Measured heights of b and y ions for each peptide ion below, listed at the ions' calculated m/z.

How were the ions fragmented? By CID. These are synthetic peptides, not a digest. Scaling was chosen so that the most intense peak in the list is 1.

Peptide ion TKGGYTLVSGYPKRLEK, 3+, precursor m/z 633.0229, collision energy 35
230.150 0.03 [b2]
539.306 0.01 [y9^2+]
612.817 0.01 [b12^2+]
695.906 0.03 [y12^2+]
770.488 0.12 [y6]
777.438 0.02 [y13^2+]
805.949 0.08 [y14^2+]
834.459 1.00 [y15^2+]
875.978 0.03 [b16^2+]
1077.605 0.02 [y9]

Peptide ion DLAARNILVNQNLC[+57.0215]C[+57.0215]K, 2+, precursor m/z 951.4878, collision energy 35
307.143 0.07 [y2]
467.174 0.17 [y3]
527.294 0.05 [b5]
580.258 0.11 [y4]
604.841 0.02 [b11^2+]
641.337 0.09 [b6]
694.301 0.15 [y5]
718.404 0.05 [b13^2+]
754.421 0.24 [b7]
766.395 0.04 [y12^2+]
798.420 0.02 [b14^2+]
801.914 0.08 [y13^2+]
822.360 0.09 [y6]
837.432 0.09 [y14^2+]
867.505 0.49 [b8]
878.435 0.01 [b15^2+]
893.974 1.00 [y15^2+]
936.403 0.63 [y7]
966.573 0.82 [b9]
1035.471 0.33 [y8]
1080.616 0.22 [b10]
1148.555 0.26 [y9]
1208.675 0.26 [b11]
1261.639 0.05 [y10]
1322.718 0.21 [b12]
1375.682 0.07 [y11]
1435.802 0.34 [b13]
1531.783 0.02 [y12]
1595.832 0.17 [b14]
1602.820 0.01 [y13]
1755.863 0.02 [b15]

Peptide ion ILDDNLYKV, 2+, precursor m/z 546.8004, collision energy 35
227.175 0.18 [b2]
246.181 0.13 [y2]
342.202 0.04 [b3]
409.245 0.12 [y3]
433.716 0.03 [y7^2+]
457.229 0.05 [b4]
488.261 0.49 [b8^2+]
490.258 0.10 [y8^2+]
522.329 0.04 [y4]
571.272 0.02 [b5]
636.372 0.06 [y5]
684.356 0.07 [b6]
751.398 0.08 [y6]
847.420 0.24 [b7]
866.425 1.00 [y7]
975.515 0.12 [b8]
979.509 0.09 [y8]

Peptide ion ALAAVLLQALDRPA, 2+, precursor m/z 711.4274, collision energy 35
327.203 0.01 [b4]
343.209 0.08 [y3]
426.271 0.03 [b5]
458.236 0.19 [y4]
539.355 0.04 [b6]
571.320 0.07 [y5]
583.848 0.02 [y11^2+]
618.377 0.61 [b12^2+]
642.357 0.07 [y6]
652.439 0.08 [b7]
666.904 0.04 [b13^2+]
770.416 0.05 [y7]
780.498 0.06 [b8]
851.535 0.10 [b9]
883.500 0.05 [y8]
964.619 0.21 [b10]
996.584 0.03 [y9]
1079.646 0.12 [b11]
1235.747 1.00 [b12]
1237.726 0.03 [y12]

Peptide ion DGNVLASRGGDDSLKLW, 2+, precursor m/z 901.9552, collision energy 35
287.099 0.01 [b3]
318.181 0.03 [y2]
386.167 0.02 [b4]
446.276 0.04 [y3]
570.288 0.01 [b6]
622.779 0.02 [b13^2+]
646.392 0.06 [y5]
657.320 0.01 [b7]
679.321 0.02 [b14^2+]
709.375 0.02 [y13^2+]
743.368 0.05 [b15^2+]
761.419 0.06 [y6]
799.910 1.00 [b16^2+]
813.421 0.07 [b8]
844.442 0.29 [y16^2+]
870.443 0.05 [b9]
876.446 0.01 [y7]
927.464 0.03 [b10]
990.489 0.02 [y9]
1042.491 0.17 [b11]
1157.518 0.18 [b12]
1233.622 0.04 [y11]
1244.550 0.06 [b13]
1304.659 0.05 [y12]
1357.634 0.32 [b14]
1417.743 0.02 [y13]
1485.729 0.07 [b15]

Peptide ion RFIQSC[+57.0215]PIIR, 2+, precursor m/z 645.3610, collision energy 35
288.203 0.11 [y2]
304.177 0.07 [b2]
316.679 0.05 [b5^2+]
329.689 0.04 [y5^2+]
373.205 0.05 [y6^2+]
396.695 0.05 [b6^2+]
401.287 0.09 [y3]
417.261 0.17 [b3]
437.234 0.04 [y7^2+]
445.221 0.13 [b7^2+]
493.776 0.06 [y8^2+]
498.340 0.35 [y4]
501.763 0.09 [b8^2+]
545.319 0.29 [b4]
558.305 0.09 [b9^2+]
567.310 0.12 [y9^2+]
632.352 0.24 [b5]
658.370 0.11 [y5]
745.403 0.27 [y6]
792.382 0.91 [b6]
873.461 0.27 [y7]
889.435 0.06 [b7]
986.545 0.40 [y8]
1002.519 0.71 [b8]
1115.603 1.00 [b9]
1133.614 0.65 [y9]

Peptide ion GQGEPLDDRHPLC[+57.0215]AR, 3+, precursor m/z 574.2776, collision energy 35
186.087 0.04 [b2]
243.109 0.02 [b3]
308.665 0.07 [y5^2+]
372.151 0.03 [b4]
406.187 0.01 [y3]
455.245 0.12 [y7^2+]
512.759 0.23 [y8^2+]
519.271 0.01 [y4]
553.255 0.07 [b10^2+]
616.324 0.05 [y5]
626.814 0.02 [y10^2+]
675.341 1.00 [y11^2+]
697.315 0.01 [b7]
739.862 0.06 [y12^2+]
768.373 0.53 [y13^2+]
812.342 0.01 [b8]
1105.502 0.01 [b10]

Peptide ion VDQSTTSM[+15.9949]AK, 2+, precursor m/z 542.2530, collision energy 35
215.103 0.20 [b2]
218.150 0.06 [y2]
277.136 0.02 [y5^2+]
327.660 0.05 [y6^2+]
343.161 0.27 [b3]
365.185 0.18 [y3]
371.176 0.01 [y7^2+]
430.193 0.14 [b4]
435.205 1.00 [y8^2+]
452.217 0.43 [y4]
492.719 0.24 [y9^2+]
531.241 0.42 [b5]
553.265 0.53 [y5]
632.289 0.18 [b6]
654.313 0.51 [y6]
719.321 0.08 [b7]
741.345 0.98 [y7]
866.356 0.05 [b8]
869.403 0.25 [y8]
937.393 0.18 [b9]
984.430 0.08 [y9]

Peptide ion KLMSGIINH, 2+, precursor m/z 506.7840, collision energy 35
156.077 0.75 [y1]
230.633 0.02 [b4^2+]
242.186 0.14 [b2]
248.648 0.02 [y4^2+]
270.120 0.25 [y2]
320.674 0.04 [y6^2+]
372.228 0.07 [b7^2+]
373.227 0.12 [b3]
383.204 0.18 [y3]
386.195 0.07 [y7^2+]
429.249 0.07 [b8^2+]
442.737 0.14 [y8^2+]
460.259 0.16 [b4]
496.288 0.18 [y4]
517.280 0.02 [b5]
553.309 0.12 [y5]
630.364 0.26 [b6]
640.341 0.40 [y6]
743.448 0.30 [b7]
771.382 1.00 [y7]
857.491 0.54 [b8]
884.466 0.58 [y8]

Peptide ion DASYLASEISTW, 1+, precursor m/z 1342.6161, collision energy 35
437.167 0.01 [b4]
506.261 0.02 [y4]
550.251 0.02 [b5]
621.288 0.08 [b6]
635.304 0.03 [y5]
708.320 0.05 [b7]
722.336 0.07 [y6]
793.373 0.04 [y7]
837.362 0.30 [b8]
906.457 0.07 [y8]
950.447 1.00 [b9]
1037.479 0.23 [b10]
1069.520 0.03 [y9]
1138.526 0.27 [b11]
1156.552 0.04 [y10]
1227.589 0.01 [y11]

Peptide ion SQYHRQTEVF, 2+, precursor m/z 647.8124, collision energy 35
216.098 0.03 [b2]
265.155 0.02 [y2]
379.161 0.01 [b3]
400.694 0.01 [b6^2+]
451.217 0.05 [b7^2+]
458.735 0.01 [y7^2+]
516.220 0.91 [b4]
540.267 0.07 [y8^2+]
565.273 1.00 [b9^2+]
672.321 0.03 [b5]
779.405 0.08 [y6]
800.380 0.03 [b6]
901.427 0.03 [b7]
916.464 0.08 [y7]
1030.470 0.06 [b8]
1079.527 0.06 [y8]